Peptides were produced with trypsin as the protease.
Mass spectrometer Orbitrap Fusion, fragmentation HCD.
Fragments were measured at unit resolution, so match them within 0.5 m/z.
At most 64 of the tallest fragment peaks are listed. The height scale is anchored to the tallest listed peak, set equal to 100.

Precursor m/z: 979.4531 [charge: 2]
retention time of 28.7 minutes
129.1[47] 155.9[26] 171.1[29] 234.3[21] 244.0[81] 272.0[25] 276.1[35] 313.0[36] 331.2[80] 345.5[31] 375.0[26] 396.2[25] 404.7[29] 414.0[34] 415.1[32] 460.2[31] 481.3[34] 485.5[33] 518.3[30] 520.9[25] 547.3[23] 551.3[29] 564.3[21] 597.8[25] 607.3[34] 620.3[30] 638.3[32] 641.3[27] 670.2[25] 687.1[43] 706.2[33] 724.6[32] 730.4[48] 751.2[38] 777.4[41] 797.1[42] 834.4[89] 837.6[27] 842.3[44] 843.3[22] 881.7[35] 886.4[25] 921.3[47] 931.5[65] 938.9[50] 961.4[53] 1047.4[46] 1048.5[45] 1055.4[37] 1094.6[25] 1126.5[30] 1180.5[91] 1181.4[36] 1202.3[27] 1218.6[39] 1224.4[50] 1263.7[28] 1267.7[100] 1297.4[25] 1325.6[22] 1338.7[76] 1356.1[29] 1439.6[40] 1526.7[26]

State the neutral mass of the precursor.
A neutral mass of 1956.892 Da follows from (m/z − 1.00728) × 2.

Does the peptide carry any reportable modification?
No, none to report.

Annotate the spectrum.
234.3 -> y(2); 331.2 -> y(3); 777.4 -> y(7); 834.4 -> y(8); 921.3 -> y(9); 1180.5 -> y(12); 1267.7 -> y(13); 1338.7 -> y(14); 670.2 -> y(14)++; 1439.6 -> y(15); 1526.7 -> y(16); 244.0 -> b(2); 620.3 -> b(6); 129.1 -> y(1)-H2O; 313.0 -> b(3)-H2O; 414.0 -> b(4)-H2O

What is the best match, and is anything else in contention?
DQSTSTASGTTSGPTTFPSK (confidence 99%)

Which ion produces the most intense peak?
That peak, m/z 1267.7, is y(13): the last 13 residues (SGTTSGPTTFPSK), charge 1+.

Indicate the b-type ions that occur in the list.
b2 and b6.

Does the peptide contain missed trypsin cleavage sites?
None present.